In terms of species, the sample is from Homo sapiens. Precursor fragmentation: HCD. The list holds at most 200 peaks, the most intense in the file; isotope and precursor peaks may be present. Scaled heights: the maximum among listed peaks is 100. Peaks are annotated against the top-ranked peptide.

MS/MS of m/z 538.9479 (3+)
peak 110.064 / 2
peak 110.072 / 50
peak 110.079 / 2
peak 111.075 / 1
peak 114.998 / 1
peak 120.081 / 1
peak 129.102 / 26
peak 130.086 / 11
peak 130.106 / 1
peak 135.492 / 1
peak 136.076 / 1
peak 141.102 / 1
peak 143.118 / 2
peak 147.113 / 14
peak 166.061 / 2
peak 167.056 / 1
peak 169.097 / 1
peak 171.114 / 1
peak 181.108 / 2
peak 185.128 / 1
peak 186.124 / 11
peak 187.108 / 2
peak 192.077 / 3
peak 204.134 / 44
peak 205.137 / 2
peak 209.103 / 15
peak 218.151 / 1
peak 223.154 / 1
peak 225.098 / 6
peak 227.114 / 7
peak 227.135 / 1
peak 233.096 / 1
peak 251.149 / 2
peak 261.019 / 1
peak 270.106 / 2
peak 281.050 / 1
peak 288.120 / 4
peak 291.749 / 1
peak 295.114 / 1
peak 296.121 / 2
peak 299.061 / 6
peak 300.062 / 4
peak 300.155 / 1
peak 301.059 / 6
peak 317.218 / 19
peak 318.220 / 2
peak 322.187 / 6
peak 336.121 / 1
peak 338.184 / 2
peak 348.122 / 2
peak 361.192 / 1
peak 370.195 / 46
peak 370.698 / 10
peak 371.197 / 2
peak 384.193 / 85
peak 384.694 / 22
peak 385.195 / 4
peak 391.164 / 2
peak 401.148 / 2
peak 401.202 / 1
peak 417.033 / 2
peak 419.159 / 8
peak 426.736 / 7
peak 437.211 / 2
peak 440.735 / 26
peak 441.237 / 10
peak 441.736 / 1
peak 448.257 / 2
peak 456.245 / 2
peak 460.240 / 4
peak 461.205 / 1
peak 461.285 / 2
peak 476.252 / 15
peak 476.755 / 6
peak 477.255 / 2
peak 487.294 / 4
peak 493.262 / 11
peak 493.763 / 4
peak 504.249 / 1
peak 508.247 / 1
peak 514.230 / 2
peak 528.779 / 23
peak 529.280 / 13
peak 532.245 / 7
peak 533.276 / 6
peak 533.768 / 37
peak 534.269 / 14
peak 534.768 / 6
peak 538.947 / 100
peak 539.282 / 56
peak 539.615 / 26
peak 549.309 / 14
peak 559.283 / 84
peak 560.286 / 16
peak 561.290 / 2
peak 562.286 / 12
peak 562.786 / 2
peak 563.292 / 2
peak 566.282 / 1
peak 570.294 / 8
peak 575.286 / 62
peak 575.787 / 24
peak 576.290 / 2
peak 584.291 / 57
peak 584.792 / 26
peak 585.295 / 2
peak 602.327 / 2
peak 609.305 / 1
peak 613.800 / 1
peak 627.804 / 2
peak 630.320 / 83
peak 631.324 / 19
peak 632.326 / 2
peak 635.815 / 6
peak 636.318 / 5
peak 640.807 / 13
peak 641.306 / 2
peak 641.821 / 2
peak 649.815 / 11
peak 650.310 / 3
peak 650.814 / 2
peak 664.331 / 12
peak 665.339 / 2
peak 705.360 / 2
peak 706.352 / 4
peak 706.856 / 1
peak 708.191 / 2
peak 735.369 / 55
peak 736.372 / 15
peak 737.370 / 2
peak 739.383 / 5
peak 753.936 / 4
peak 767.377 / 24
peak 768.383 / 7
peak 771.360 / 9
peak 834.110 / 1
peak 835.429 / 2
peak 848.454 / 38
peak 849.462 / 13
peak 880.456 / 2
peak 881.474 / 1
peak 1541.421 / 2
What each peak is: 110.072 Imm-H, 111.075 Imm-H iso1, 129.102 y1-18, 130.086 y1-17, 130.106 y1-18 iso1, 143.118 IG-28 internal, 147.113 y1, 171.114 IG internal, 181.108 AH-28 internal, 185.128 LA internal, 186.124 y2-18, 187.108 y2-17, 204.134 y2, 205.137 y2 iso1, 209.103 AH internal, 223.154 HL-28 internal, 227.114 b2-17, 233.096 TM internal, 251.149 HL internal, 270.106 ADT-18 internal, 288.120 ADT internal, 300.155 LAD internal, 317.218 y3, 318.220 y3 iso1, 322.187 AHL internal, 348.122 DTM internal, 384.193 b7^2+, 384.694 b7^2+ iso1, 385.195 b7^2+ iso2, 401.202 LADT internal, 419.159 ADTM internal, 437.211 DAHL internal, 440.735 b8^2+, 441.237 b8^2+ iso1, 441.736 b8^2+ iso2, 448.257 y4, 461.205 DTMI internal, 476.252 b9^2+, 476.755 b9^2+ iso1, 477.255 b9^2+ iso2, 493.262 y9^2+, 493.763 y9^2+ iso1, 528.779 y10^2+, 529.280 y10^2+ iso1, 533.276 precursor-17^3+, 533.768 b10^2+, 534.269 b10^2+ iso1, 534.768 b10^2+ iso2, 538.947 precursor^3+, 539.282 precursor^3+ iso1, 539.615 precursor^3+ iso2, 549.309 y5, 559.283 b5, 560.286 b5 iso1, 561.290 b5 iso2, 575.286 b11-18^2+, 575.787 b11-18^2+ iso1, 576.290 b11-18^2+ iso2, 584.291 b11^2+, 584.792 b11^2+ iso1, 585.295 b11^2+ iso2, 602.327 a6, 630.320 b6, 631.324 b6 iso1, 632.326 b6 iso2, 640.807 b12-18^2+, 641.306 b12-18^2+ iso1, 649.815 b12^2+, 664.331 y6, 665.339 y6 iso1, 706.352 b13^2+, 706.856 b13^2+ iso1, 735.369 y7, 736.372 y7 iso1, 737.370 y7 iso2, 739.383 a7, 767.377 b7, 768.383 b7 iso1, 848.454 y8, 849.462 y8 iso1, 880.456 b8
Top hit: SRISDAHLADTMIGK (prob. 0.99)
Modified residues: none | Monoisotopic mass: 1613.8195 Da | Matched intensity: 86% | Cleavages seen: 10 of 14 | Stretches of unproven order: S1-D5